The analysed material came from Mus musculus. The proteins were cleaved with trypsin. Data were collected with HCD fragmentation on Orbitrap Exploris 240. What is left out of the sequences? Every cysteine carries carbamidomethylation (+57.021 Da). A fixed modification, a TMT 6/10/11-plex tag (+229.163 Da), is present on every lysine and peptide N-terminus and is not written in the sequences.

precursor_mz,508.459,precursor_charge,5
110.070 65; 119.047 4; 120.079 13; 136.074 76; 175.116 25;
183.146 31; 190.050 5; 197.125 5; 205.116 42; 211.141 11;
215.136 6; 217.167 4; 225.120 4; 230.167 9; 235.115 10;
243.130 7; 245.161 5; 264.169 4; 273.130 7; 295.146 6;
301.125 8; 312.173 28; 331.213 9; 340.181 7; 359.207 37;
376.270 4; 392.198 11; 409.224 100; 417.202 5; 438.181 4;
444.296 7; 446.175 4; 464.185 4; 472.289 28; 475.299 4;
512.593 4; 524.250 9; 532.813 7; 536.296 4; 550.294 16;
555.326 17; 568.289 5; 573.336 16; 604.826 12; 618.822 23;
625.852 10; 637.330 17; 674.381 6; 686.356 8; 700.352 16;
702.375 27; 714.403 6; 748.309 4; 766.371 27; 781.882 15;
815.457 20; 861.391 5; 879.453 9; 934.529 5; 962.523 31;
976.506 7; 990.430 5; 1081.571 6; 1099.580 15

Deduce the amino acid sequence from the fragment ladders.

Precursor at m/z 508.459 and 5+, hence neutral mass 2537.259 Da.

y series, read from the C-terminus, beginning at water plus a proton (19.018):
y1 175.116: +156.098 = R
y2 312.173: +137.057 = H
y3 409.224: +97.051 = P
y4 524.250: +115.026 = D
y5 637.330: +113.080 = L/I
y6 766.371: +129.041 = E
y7 879.453: +113.082 = L/I
y8 976.506: +97.053 = P
MH+ - last y ion: 1561.76 = an unread stretch

b series, read from the N-terminus, beginning at a proton (1.007):
b1 359.207: +358.200 = E with the terminal +229.16
b2 472.289: +113.082 = L/I
b3 573.336: +101.047 = T
b4 702.375: +129.039 = E
b5 815.457: +113.082 = L/I
b6 962.523: +147.066 = F
b7 1099.580: +137.057 = H

b 1099.580 plus y 976.506 differs from the neutral mass plus two protons by 463.19 = an unread stretch

Reading, N- to C-terminus: ELTELFH{463.19}PLELDPHR (unresolved stretches are given as masses). Read L as L or I.

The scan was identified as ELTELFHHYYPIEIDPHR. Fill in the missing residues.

- HYY: calculated 463.186, observed 463.19
Calculated mass 2537.291 Da; observed 2537.259 Da.

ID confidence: high, 99%
Assignments:
ion	m/z
y3	409.224
Y immonium	136.074
H immonium	110.070
y3^2	205.116
b1	359.207
internal PI-CO	183.146
b6	962.523
y2	312.173
b2	472.289
y6	766.371
b4	702.375
y1	175.116
b8^2	618.822
b5	815.457
b3-H2O	555.326
y5	637.330
b7^2	550.294
b9^2	700.352
b3	573.336
b7	1099.580
b10^2	781.882
F immonium	120.079
y3-NH3	392.198
internal PI	211.141
internal PH	235.115
a1	331.213
y7	879.453
y4	524.250
tag ion	230.167
internal HY	301.125
internal HY-CO	273.130
internal PIE	340.181
y8	976.506
internal EL	243.130
a2	444.296
internal LT	215.136
b7-H2O	1081.571
a4	674.381
y2-NH3	295.146
internal PIEID	568.289
internal LT-H2O	197.125
a6	934.529
internal EL-H2O	225.120
internal HYY	464.185
internal HHY	438.181